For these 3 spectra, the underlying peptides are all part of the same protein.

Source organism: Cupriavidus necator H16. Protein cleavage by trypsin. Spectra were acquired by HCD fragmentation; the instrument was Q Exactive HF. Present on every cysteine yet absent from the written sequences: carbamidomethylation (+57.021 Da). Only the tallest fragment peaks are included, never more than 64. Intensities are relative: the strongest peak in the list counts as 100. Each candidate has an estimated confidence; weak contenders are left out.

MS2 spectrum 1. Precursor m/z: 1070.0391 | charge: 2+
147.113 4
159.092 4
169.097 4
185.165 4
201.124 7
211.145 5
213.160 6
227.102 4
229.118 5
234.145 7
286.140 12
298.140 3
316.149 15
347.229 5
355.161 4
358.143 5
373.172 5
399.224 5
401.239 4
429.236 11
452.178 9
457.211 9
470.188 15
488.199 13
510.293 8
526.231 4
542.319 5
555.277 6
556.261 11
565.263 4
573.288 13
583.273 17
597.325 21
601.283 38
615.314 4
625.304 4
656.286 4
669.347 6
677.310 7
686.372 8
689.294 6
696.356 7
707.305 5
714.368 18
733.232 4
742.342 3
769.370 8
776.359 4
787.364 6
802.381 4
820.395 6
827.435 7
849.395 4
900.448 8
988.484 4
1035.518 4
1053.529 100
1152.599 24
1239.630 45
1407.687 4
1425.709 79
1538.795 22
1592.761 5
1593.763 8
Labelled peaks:
y1 +K 147.113
y2 +S 234.145
y3 +L 347.229
y4 +Y 510.293
y5 +S 597.325
y7 +MV 827.435
y9 +PE 1053.529
y10 +V 1152.599
y11 +S 1239.630
y12 +W 1425.709
y13 +I 1538.795
b3 +GDL 286.140
b4 +S 373.172
b5 +D 488.199
b6 +L 601.283
b7 +I 714.368
b8 +W 900.448
y9-H2O 1035.518
y12-H2O 1407.687
b4-H2O 355.161
b5-H2O 470.188
b6-H2O 583.273
b7-H2O 696.356
a6 573.288
a7 686.372
int. LS 201.124
int. PE 227.102
int. DL 229.118
int. DLS-H2O 298.140
int. DLS 316.149
int. PEM 358.143
int. LSDL 429.236
int. VPEM 457.211
int. PEMVSY 707.305
Imm-W 159.092
Ranked matches: {"GDLSDLIWSVPEMVSYLSK": "secure"}

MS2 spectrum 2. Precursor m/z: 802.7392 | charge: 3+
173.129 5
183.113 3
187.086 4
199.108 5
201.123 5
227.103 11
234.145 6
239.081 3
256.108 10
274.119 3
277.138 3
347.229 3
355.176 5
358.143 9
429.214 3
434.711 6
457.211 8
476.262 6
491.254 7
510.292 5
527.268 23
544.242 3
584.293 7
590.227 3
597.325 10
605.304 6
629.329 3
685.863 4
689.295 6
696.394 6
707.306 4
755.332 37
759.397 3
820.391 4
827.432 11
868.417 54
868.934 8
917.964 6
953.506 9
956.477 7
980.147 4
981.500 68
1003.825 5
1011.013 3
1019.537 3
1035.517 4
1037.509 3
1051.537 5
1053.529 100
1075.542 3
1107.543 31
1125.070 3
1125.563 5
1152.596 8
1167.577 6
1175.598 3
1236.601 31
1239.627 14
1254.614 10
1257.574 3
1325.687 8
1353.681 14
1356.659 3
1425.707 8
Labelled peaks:
y2 +SK 234.145
y3 +L 347.229
y4 +Y 510.292
y5 +S 597.325
y6 +V 696.394
y7 +M 827.432
y8 +E 956.477
y9 +P 1053.529
y9²⁺ 527.268
y10 +V 1152.596
y11 +S 1239.627
y12 +W 1425.707
b5²⁺ 277.138
b7 +SD 755.332
b8 +L 868.417
b8²⁺ 434.711
b9 +I 981.500
b9²⁺ 491.254
b10 +W 1167.577
b10²⁺ 584.293
b11 +S 1254.614
b12 +V 1353.681
y9-H2O 1035.517
b11-H2O 1236.601
a9 953.506
a12 1325.687
int. LS-CO 173.129
int. LS-H2O 183.113
int. PE-CO 199.108
int. LS 201.123
int. PE 227.103
int. WS-H2O 256.108
int. WS 274.119
int. PEM 358.143
int. VPEM 457.211
int. PEMVS 544.242
int. PEMVSY 707.306
Ranked matches: {"[Gln->pyro-Glu]-QRGDLSDLIWSVPEMVSYLSK": "secure"}

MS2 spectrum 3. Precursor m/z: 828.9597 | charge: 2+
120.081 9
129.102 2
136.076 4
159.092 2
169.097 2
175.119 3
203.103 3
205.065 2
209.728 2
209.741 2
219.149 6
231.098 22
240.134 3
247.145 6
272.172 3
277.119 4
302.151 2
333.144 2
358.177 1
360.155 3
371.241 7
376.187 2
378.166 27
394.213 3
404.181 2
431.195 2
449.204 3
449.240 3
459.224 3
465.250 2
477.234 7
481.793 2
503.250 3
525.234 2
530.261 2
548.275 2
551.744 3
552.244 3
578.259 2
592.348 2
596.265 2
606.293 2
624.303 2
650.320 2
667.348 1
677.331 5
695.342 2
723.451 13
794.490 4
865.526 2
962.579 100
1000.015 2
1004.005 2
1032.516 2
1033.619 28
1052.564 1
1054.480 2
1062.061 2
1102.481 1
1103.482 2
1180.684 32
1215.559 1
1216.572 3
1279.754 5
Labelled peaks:
y1 +R 175.119
y3 +PV 371.241
y7 723.451
y8 +A 794.490
y9 +A 865.526
y10 +P 962.579
y10²⁺ 481.793
y11 +A 1033.619
y12 +F 1180.684
y13 +V 1279.754
b2 +TE 231.098
b3 +F 378.166
b4 +V 477.234
b5 +F 624.303
b6 +A 695.342
b3-H2O 360.155
b4-H2O 459.224
b5-H2O 606.293
b6-H2O 677.331
a2 203.103
a4 449.240
a6 667.348
int. AP 169.097
int. FV-CO 219.149
int. APA 240.134
int. FV 247.145
int. EF 277.119
int. EFV-H2O 358.177
int. EFV 376.187
int. FVF 394.213
int. FVFA 465.250
Imm-F 120.081
Ranked matches: {"TEFVFAPAAPVGVPVR": "secure"}

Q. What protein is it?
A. FAA hydrolase family protein (H16_A0361, Q0KEQ9).

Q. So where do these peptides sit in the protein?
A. TEFVFAPAAPVGVPVR (2-17), QRGDLSDLIWSVPEMVSYLSK (171-191), GDLSDLIWSVPEMVSYLSK (173-191).

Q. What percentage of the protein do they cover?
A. In residues: 37 of 233, or 16%.